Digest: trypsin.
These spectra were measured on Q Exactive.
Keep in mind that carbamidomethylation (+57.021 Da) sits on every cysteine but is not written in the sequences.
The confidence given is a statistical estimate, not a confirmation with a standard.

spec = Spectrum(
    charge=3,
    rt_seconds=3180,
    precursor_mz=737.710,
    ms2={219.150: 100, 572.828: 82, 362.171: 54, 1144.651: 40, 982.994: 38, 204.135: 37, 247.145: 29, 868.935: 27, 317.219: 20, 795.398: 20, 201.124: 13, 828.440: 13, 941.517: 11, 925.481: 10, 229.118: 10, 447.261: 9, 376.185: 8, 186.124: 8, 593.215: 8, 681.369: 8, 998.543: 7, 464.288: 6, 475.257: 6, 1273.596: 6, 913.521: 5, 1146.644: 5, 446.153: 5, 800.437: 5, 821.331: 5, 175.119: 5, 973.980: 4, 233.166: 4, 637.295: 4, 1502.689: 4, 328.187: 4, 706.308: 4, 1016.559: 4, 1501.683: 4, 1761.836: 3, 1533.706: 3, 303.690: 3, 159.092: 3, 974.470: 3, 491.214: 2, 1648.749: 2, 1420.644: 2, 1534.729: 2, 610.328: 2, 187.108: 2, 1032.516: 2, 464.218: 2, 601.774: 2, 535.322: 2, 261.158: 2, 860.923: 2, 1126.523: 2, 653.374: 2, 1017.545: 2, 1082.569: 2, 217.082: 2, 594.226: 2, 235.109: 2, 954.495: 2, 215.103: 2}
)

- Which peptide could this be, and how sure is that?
  FVDLFDTNDPREGVAAFLGK
How sure: firm, 99%

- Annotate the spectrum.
  219.150 a2; 572.828 y11 2+; 362.171 b3; 1144.651 y11; 982.994 y18 2+; 204.135 y2; 247.145 b2; 868.935 y16 2+; 317.219 y3; 795.398 y15 2+; 201.124 DL-CO internal; 925.481 y17 2+; 229.118 DL internal; 447.261 y4-NH3; 376.185 DLF internal; 186.124 y2-H2O; 464.288 y4; 475.257 b4; 446.153 DTND internal; 973.980 y18-H2O 2+; 233.166 LF-CO internal; 328.187 VDL internal; 974.470 y18-NH3 2+; 491.214 DLFD internal; 610.328 PREGVA internal; 187.108 y2-NH3; 1032.516 y19 2+; 535.322 y5; 261.158 LF internal; 217.082 DT internal; 215.103 VD internal